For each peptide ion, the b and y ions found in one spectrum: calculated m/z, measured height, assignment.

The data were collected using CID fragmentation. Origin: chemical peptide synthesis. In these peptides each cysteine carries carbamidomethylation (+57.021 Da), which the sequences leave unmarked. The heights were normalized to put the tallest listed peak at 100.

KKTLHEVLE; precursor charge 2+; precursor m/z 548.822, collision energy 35
148.06/1 = y(1)
236.17/1 = b(4)²⁺
257.20/5 = b(2)
261.14/29 = y(2)
358.24/2 = b(3)
360.21/1 = y(3)
369.22/4 = b(6)²⁺
370.20/4 = y(6)²⁺
418.75/33 = b(7)²⁺
471.33/2 = b(4)
475.30/100 = b(8)²⁺
484.77/22 = y(8)²⁺
489.26/4 = y(4)
608.39/2 = b(5)
626.31/2 = y(5)
737.43/2 = b(6)
739.40/5 = y(6)
836.50/63 = b(7)
840.45/2 = y(7)
949.58/44 = b(8)
968.54/5 = y(8)

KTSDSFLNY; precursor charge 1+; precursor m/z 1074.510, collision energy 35
317.18/1 = b(3)
409.21/3 = y(3)
432.21/26 = b(4)
519.24/5 = b(5)
556.28/2 = y(4)
643.31/5 = y(5)
666.31/31 = b(6)
758.34/1 = y(6)
779.39/100 = b(7)
845.37/5 = y(7)
893.44/96 = b(8)
946.42/7 = y(8)

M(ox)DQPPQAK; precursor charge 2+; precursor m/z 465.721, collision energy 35
147.11/6 = y(1)
218.15/15 = y(2)
222.13/1 = y(4)²⁺
263.07/19 = b(2)
270.66/6 = y(5)²⁺
334.69/4 = y(6)²⁺
346.21/3 = y(3)
391.13/44 = b(3)
392.20/16 = y(7)²⁺
443.26/58 = y(4)
488.18/16 = b(4)
540.31/100 = y(5)
585.23/2 = b(5)
668.37/18 = y(6)
713.29/16 = b(6)
783.40/10 = y(7)
784.33/13 = b(7)

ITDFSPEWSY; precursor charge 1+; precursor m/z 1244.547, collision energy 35
455.19/3 = y(3)
477.23/1 = b(4)
564.27/3 = b(5)
584.24/1 = y(4)
661.32/1 = b(6)
681.29/100 = y(5)
768.32/20 = y(6)
790.36/12 = b(7)
915.39/6 = y(7)
976.44/67 = b(8)
1030.42/5 = y(8)
1063.47/40 = b(9)
1131.46/1 = y(9)

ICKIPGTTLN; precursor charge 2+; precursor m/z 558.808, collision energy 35
246.14/3 = y(2)
274.12/13 = b(2)
306.68/1 = b(5)²⁺
335.19/1 = b(6)²⁺
347.19/3 = y(3)
402.22/21 = b(3)
422.25/1 = y(8)²⁺
436.24/9 = b(8)²⁺
448.24/1 = y(4)
492.78/33 = b(9)²⁺
502.27/10 = y(9)²⁺
505.26/6 = y(5)
515.30/67 = b(4)
602.31/100 = y(6)
612.35/3 = b(5)
669.38/1 = b(6)
715.40/9 = y(7)
770.42/6 = b(7)
843.49/24 = y(8)
871.47/6 = b(8)
984.55/5 = b(9)
1003.52/4 = y(9)

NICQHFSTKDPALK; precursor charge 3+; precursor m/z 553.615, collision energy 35
214.65/1 = y(4)²⁺
228.13/4 = b(2)
260.20/1 = y(2)
272.16/1 = y(5)²⁺
327.14/1 = b(5)²⁺
331.23/1 = y(3)
336.21/1 = y(6)²⁺
386.73/1 = y(7)²⁺
388.16/2 = b(3)
400.68/1 = b(6)²⁺
428.29/36 = y(4)
430.25/2 = y(8)²⁺
444.20/1 = b(7)²⁺
494.72/1 = b(8)²⁺
503.78/4 = y(9)²⁺
543.31/2 = y(5)
558.77/1 = b(9)²⁺
572.31/2 = y(10)²⁺
616.28/60 = b(10)²⁺
636.34/3 = y(11)²⁺
653.28/2 = b(5)
664.81/1 = b(11)²⁺
671.41/1 = y(6)
700.32/2 = b(12)²⁺
716.36/100 = y(12)²⁺
756.87/7 = b(13)²⁺
772.46/2 = y(7)
772.90/2 = y(13)²⁺
800.35/1 = b(6)
859.49/1 = y(8)
887.38/1 = b(7)
988.43/1 = b(8)
1006.56/1 = y(9)
1116.53/1 = b(9)
1143.62/1 = y(10)
1231.55/1 = b(10)

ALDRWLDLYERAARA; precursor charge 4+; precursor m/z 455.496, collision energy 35
159.10/1 = y(3)²⁺
185.13/3 = b(2)
225.13/1 = y(6)³⁺
246.16/1 = y(2)
272.67/1 = y(5)²⁺
279.48/1 = y(7)³⁺
300.16/1 = b(3)
317.18/1 = y(8)³⁺
317.19/1 = y(3)
321.67/1 = b(5)²⁺
337.19/1 = y(6)²⁺
355.52/1 = y(9)³⁺
378.21/5 = b(6)²⁺
388.23/1 = y(4)
393.22/1 = y(10)³⁺
418.72/4 = y(7)²⁺
435.73/3 = b(7)²⁺
455.24/1 = y(11)³⁺
475.26/6 = y(8)²⁺
477.92/1 = b(11)³⁺
492.27/1 = b(8)²⁺
501.60/1 = b(12)³⁺
507.28/2 = y(12)³⁺
532.78/17 = y(9)²⁺
544.33/1 = y(5)
545.62/100 = y(13)³⁺
573.80/1 = b(9)²⁺
577.31/1 = b(14)³⁺
583.31/9 = y(14)³⁺
589.32/2 = y(10)²⁺
638.32/1 = b(10)²⁺
642.34/2 = b(5)
682.36/1 = y(11)²⁺
751.89/1 = b(12)²⁺
755.42/1 = b(6)
870.45/1 = b(7)
983.53/1 = b(8)

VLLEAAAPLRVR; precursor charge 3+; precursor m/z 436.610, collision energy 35
175.12/1 = y(1)
213.16/11 = b(2)
272.19/1 = y(4)²⁺
274.19/1 = y(2)
320.72/1 = y(5)²⁺
326.24/2 = b(3)
356.23/2 = y(6)²⁺
391.75/4 = y(7)²⁺
427.27/10 = y(8)²⁺
430.29/1 = y(3)
455.29/1 = b(4)
491.79/12 = y(9)²⁺
517.82/1 = b(10)²⁺
526.32/1 = b(5)
543.37/1 = y(4)
548.34/100 = y(10)²⁺
567.36/1 = b(11)²⁺
597.36/1 = b(6)
604.88/4 = y(11)²⁺
640.43/1 = y(5)
668.40/1 = b(7)
711.46/1 = y(6)
782.50/1 = y(7)
853.54/1 = y(8)
1034.64/1 = b(10)

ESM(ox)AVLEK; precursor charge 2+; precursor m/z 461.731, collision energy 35
147.11/7 = y(1)
217.08/2 = b(2)
276.16/15 = y(2)
280.18/1 = y(5)²⁺
353.69/8 = y(6)²⁺
364.12/1 = b(3)
389.24/100 = y(3)
397.21/1 = y(7)²⁺
435.15/2 = b(4)
488.31/27 = y(4)
534.22/1 = b(5)
559.34/13 = y(5)
647.31/8 = b(6)
706.38/4 = y(6)
776.35/4 = b(7)
793.41/1 = y(7)

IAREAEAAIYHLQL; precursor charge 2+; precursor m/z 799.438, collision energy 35
260.16/1 = y(2)
341.23/1 = b(3)
371.20/1 = b(7)²⁺
373.24/2 = y(3)
406.72/1 = b(8)²⁺
429.25/1 = y(7)²⁺
463.26/2 = b(9)²⁺
470.27/1 = b(4)
510.30/9 = y(4)
529.29/1 = y(9)²⁺
541.31/1 = b(5)
544.79/2 = b(10)²⁺
564.81/1 = y(10)²⁺
613.32/63 = b(11)²⁺
629.33/1 = y(11)²⁺
669.86/63 = b(12)²⁺
670.35/63 = b(6)
673.37/13 = y(5)
707.38/1 = y(12)²⁺
733.89/100 = b(13)²⁺
741.39/4 = b(7)
742.90/8 = y(13)²⁺
786.45/3 = y(6)
812.43/9 = b(8)
857.49/2 = y(7)
925.51/31 = b(9)
928.53/4 = y(8)
1057.57/1 = y(9)
1088.57/45 = b(10)
1128.60/1 = y(10)
1225.63/12 = b(11)
1257.65/1 = y(11)
1338.72/7 = b(12)
1413.75/1 = y(12)
1466.78/1 = b(13)
1484.79/1 = y(13)

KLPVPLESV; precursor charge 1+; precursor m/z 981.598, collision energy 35
334.16/2 = y(3)
339.24/1 = b(3)
438.31/16 = b(4)
447.24/1 = y(4)
535.36/1 = b(5)
544.30/100 = y(5)
643.37/2 = y(6)
648.44/6 = b(6)
740.42/76 = y(7)
777.49/24 = b(7)
853.50/23 = y(8)
864.52/14 = b(8)

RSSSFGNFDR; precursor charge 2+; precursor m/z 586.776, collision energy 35
175.12/18 = y(1)
244.14/1 = b(2)
283.14/1 = b(5)²⁺
290.15/1 = y(2)
311.65/1 = b(6)²⁺
331.17/2 = b(3)
368.67/1 = b(7)²⁺
378.18/1 = y(6)²⁺
418.20/4 = b(4)
437.21/2 = y(3)
442.21/2 = b(8)²⁺
465.21/1 = y(8)²⁺
499.72/1 = b(9)²⁺
508.73/1 = y(9)²⁺
551.26/2 = y(4)
565.27/16 = b(5)
608.28/5 = y(5)
622.29/5 = b(6)
736.34/15 = b(7)
755.35/5 = y(6)
842.38/5 = y(7)
883.41/10 = b(8)
929.41/9 = y(8)
998.43/100 = b(9)
1016.44/25 = y(9)